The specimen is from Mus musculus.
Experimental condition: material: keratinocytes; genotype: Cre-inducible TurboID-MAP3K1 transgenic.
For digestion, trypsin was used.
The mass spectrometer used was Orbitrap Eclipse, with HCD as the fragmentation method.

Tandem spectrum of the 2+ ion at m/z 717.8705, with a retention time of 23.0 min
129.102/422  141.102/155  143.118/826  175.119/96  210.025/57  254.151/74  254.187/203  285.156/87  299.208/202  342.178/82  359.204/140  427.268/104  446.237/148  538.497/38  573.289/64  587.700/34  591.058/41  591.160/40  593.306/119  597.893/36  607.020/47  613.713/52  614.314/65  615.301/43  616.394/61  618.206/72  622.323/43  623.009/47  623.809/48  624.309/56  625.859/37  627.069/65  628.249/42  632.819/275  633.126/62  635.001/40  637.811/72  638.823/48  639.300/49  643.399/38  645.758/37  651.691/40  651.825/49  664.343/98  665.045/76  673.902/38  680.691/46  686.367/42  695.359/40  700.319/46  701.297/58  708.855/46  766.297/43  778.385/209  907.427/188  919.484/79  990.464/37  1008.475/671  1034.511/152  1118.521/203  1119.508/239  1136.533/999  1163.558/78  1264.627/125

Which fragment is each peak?
175.119 y(1) +R, 359.204 y(3) +PS, 446.237 y(4) +S, 593.306 y(5) +F, 664.343 y(6) +A, 778.385 y(7) +N, 907.427 y(8) +E, 1008.475 y(9) +T, 1136.533 y(10) +Q, 1264.627 y(11) +K, 632.819 y(11)++, 299.208 b(2) +(cam)-LK, 427.268 b(3) +Q, 342.178 y(3)-NH3, 990.464 y(9)-H2O, 1118.521 y(10)-H2O, 1119.508 y(10)-NH3, 623.809 y(11)-H2O++, 624.309 y(11)-NH3++, 143.118 a(1)

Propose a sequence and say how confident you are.
(cam)-LKQTENAFSPSR (high)

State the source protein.
Caldesmon 1 (Cald1, E9QA16), residues 246 to 257.

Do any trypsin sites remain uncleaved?
It contains 1, located after K2.

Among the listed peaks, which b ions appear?
b2 and b3.

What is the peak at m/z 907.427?
Assignment for m/z 907.427: y(8), i.e. the last 8 residues (ENAFSPSR), charge 1+.